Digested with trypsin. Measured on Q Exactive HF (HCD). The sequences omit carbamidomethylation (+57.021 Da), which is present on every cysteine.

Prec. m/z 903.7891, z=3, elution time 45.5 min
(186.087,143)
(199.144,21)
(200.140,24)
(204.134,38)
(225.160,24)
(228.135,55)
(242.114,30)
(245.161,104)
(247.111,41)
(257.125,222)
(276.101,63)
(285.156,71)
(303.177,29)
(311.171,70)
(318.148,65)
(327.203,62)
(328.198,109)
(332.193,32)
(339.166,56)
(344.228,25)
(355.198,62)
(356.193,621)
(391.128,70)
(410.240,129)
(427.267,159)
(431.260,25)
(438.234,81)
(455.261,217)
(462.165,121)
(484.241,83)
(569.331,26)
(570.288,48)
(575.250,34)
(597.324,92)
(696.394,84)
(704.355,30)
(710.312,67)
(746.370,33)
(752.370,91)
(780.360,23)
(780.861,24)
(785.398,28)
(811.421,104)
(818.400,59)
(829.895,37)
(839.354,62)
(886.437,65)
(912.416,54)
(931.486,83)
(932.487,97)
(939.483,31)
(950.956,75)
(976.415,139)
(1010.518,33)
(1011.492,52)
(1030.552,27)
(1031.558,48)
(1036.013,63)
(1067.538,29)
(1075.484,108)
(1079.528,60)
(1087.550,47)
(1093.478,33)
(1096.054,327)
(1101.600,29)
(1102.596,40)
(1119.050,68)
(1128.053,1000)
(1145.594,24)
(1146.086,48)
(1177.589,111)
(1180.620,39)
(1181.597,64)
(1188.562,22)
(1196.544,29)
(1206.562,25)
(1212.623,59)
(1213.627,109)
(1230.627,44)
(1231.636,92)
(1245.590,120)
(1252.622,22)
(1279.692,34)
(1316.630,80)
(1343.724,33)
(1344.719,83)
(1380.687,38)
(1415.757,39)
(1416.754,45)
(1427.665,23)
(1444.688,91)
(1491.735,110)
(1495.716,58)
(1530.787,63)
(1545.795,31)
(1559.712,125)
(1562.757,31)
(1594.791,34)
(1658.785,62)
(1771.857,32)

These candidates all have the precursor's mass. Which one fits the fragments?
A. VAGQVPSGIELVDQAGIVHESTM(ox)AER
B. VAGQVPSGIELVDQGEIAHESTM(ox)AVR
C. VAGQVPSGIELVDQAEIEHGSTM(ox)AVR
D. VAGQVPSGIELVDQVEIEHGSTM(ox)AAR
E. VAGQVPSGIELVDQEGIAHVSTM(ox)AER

A: VAGQVPSGIELVDQAGIVHESTM(ox)AER.

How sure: 0.99
Fragment matches:
710.312 y6
839.354 y7 +E
976.415 y8 +H
1075.484 y9 +V
1188.562 y10 +I
1245.590 y11 +G
1316.630 y12 +A
1444.688 y13 +Q
1559.712 y14 +D
780.360 y14^2+
1658.785 y15 +V
829.895 y15^2+
1771.857 y16 +L
886.437 y16^2+
950.956 y17^2+ +E
1036.013 y19^2+ +GI
1079.528 y20^2+ +S
1128.053 y21^2+ +P
1177.589 y22^2+ +V
228.135 b3 +VAG
356.193 b4 +Q
455.261 b5 +V
912.416 y8-CH4SO
1011.492 y9-CH4SO
1181.597 y11-CH4SO
1252.622 y12-CH4SO
1380.687 y13-CH4SO
1427.665 y13-NH3
1495.716 y14-CH4SO
1594.791 y15-CH4SO
1096.054 y21-CH4SO^2+
1119.050 y21-H2O^2+
1145.594 y22-CH4SO^2+
339.166 b4-NH3
438.234 b5-NH3
200.140 a3
328.198 a4
427.267 a5
186.087 int. GQ
242.114 int. PSG
257.125 int. AGQ
285.156 int. GQV
355.198 int. PSGI
484.241 int. PSGIE
597.324 int. PSGIEL
780.861 y14^2+ iso1
1146.086 y22-CH4SO^2+ iso1